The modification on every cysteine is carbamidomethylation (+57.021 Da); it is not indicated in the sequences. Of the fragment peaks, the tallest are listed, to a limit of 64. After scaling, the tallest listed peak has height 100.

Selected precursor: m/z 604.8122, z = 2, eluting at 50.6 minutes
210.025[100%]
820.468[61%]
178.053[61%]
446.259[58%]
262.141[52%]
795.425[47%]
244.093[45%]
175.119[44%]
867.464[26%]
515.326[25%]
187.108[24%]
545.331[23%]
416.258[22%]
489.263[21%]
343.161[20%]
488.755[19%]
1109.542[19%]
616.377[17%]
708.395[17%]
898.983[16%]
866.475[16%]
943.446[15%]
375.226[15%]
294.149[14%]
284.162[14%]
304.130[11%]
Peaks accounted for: 262.141: y2, 375.226: y3, 446.259: y4, 545.331: y5, 708.395: y6, 795.425: y7, 866.475: y8, 1109.542: y10, 343.161: b3, 488.755: y9-H2O²⁺, 187.108: a2
Possible identities: {"VDQASYVALDK": "99%"}
Modified residues: none; Elemental formula: C53H85N13O19; Error: +1.1 ppm; Share of listed intensity explained: 38%; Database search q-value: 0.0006; Organism: Salmo salar; Cleavage: one end was not made by the enzyme

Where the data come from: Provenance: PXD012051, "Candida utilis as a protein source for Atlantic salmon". The specimen is from Salmo salar. Conditions of this sample: material: blood plasma. The peptides result from digestion with trypsin. Acquired on Q Exactive.